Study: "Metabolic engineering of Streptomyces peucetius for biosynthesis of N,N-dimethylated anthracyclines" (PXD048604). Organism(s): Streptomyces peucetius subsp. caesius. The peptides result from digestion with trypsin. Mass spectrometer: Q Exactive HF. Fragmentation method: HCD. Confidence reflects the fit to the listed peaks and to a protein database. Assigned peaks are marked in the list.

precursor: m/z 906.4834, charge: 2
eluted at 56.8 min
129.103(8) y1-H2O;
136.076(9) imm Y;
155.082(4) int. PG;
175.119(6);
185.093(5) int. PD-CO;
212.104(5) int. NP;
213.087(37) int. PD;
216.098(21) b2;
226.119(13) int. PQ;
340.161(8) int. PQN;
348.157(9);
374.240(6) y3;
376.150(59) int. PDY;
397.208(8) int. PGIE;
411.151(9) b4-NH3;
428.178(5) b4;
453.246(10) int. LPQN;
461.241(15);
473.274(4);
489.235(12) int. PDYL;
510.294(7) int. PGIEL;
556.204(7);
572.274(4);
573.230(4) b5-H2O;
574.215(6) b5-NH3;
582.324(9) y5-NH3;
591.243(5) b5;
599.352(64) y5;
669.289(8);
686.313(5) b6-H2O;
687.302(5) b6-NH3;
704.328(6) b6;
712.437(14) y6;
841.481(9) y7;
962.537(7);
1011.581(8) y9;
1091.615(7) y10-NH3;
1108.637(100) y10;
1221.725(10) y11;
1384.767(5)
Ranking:
  TNPDYLPGIELPQNLK (almost certain)
Formula: C82H130N20O26
Calculated monoisotopic mass: 1810.9465 Da
Mass error: +3.2 ppm
Bond coverage: 9 of 15
Residues the ladder does not order: T1-N2, P3-D4, G8-I9, P12-Q13, N14-K16